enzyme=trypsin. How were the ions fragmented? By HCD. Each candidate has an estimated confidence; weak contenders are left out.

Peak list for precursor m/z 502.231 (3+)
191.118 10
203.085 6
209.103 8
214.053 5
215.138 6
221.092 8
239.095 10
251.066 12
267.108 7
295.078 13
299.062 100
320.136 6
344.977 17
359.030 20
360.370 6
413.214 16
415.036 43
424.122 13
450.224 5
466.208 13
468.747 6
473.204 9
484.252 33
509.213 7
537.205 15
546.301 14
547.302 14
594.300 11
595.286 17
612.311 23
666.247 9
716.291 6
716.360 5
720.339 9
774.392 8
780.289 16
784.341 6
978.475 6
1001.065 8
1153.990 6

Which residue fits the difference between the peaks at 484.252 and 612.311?
Observed difference: 128.059. Matching residue: glutamine (Q). Residue mass: 128.059.

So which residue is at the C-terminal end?
Residue: lysine (K).

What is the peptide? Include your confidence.
M[+15.9949]M[+15.9949]EIENIQAHEK
How sure: near certain

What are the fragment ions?
y3 413.214
y4 484.252
y5 612.311
b2 295.078
b3 424.122
b4 537.205
b5 666.247
b6 780.289
y5-H2O 594.300
y5-NH3 595.286
b4-CH4SO 473.204
b6-CH4SO 716.291
a4 509.213
QAHE internal 466.208

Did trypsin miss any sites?
No missed sites.

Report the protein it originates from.
Divinyl chlorophyllide a 8-vinyl-reductase, chloroplastic (CT0995, Q8KDQ0), residues 126 to 137.

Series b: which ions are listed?
b2, b3, b4, b5 and b6.

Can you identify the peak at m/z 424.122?
That's b3 at m/z 424.122, in other words the first 3 residues (MME), charge 1+.